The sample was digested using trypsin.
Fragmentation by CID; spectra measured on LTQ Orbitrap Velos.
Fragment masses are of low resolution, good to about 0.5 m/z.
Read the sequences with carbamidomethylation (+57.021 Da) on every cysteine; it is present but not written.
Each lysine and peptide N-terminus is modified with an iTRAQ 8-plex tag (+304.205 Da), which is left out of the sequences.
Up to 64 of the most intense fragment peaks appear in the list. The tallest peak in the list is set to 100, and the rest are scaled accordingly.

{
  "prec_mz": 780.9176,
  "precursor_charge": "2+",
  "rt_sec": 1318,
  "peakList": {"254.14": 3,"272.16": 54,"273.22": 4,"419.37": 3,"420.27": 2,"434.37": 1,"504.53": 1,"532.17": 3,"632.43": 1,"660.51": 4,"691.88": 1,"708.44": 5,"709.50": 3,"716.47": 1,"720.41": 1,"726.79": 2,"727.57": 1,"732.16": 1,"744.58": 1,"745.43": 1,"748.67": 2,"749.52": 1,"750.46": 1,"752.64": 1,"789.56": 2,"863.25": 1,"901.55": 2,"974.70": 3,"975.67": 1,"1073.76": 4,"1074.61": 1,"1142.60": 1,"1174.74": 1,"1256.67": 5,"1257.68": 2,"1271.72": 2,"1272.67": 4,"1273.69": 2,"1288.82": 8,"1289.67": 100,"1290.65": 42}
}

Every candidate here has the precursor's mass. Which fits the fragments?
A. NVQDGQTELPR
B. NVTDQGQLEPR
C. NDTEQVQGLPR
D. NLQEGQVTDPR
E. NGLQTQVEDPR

Choose D, NLQEGQVTDPR. In terms of matched b and y ions, the counts are 4 for A, 4 for B, 4 for C, 11 for D and 5 for E.

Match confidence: 99%
Identified fragments:
ion	m/z
y2-H2O	254.14
y2	272.16
b1	419.37
b3	660.51
b4	789.56
b6	974.70
b6 iso1	975.67
b7	1073.76
b7 iso1	1074.61
b9-H2O	1271.72
b9-NH3	1272.67
b9-NH3 iso1	1273.69
b9	1289.67
b9 iso1	1290.65